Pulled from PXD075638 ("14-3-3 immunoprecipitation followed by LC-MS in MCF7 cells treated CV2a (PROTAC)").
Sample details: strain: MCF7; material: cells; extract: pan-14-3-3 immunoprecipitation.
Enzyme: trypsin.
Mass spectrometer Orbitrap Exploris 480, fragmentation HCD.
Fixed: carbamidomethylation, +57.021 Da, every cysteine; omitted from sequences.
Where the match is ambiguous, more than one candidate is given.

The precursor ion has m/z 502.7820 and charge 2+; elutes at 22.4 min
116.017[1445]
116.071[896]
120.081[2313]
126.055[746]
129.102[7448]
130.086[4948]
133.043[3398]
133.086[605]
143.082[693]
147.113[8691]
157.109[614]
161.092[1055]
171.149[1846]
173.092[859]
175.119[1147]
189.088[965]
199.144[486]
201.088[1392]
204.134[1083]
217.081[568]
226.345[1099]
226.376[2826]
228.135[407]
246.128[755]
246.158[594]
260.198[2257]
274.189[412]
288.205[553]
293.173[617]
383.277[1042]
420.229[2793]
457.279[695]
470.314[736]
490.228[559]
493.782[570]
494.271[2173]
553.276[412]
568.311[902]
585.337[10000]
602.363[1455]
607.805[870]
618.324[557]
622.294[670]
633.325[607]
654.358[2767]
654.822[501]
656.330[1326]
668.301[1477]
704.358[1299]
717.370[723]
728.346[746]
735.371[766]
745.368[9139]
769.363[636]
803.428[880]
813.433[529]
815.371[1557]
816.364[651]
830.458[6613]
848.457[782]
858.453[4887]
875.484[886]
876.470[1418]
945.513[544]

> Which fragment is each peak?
{"y1-H2O": 129.102, "y1-NH3": 130.086, "imm C(cam)": 133.043, "y1": 147.113, "y2": 260.198, "b5^2": 293.173, "b3": 383.277, "y3": 420.229, "b4": 470.314, "prec-H2O^2": 493.782, "prec-NH3^2": 494.271, "b5-NH3": 568.311, "b5": 585.337, "y5": 622.294, "a6": 717.370, "b6-NH3": 728.346, "y6": 735.371, "b6": 745.368, "a7": 830.458, "y7": 848.457, "b7": 858.453}

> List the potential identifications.
  RLLSDCLK [confident, 99%]

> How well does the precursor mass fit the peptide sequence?
Taking 502.7815 as the calculated m/z, the error equals +1.0 ppm.

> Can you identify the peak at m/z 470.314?
At m/z 470.314 the ion is b4, which denotes the first 4 residues (RLLS), charge 1+.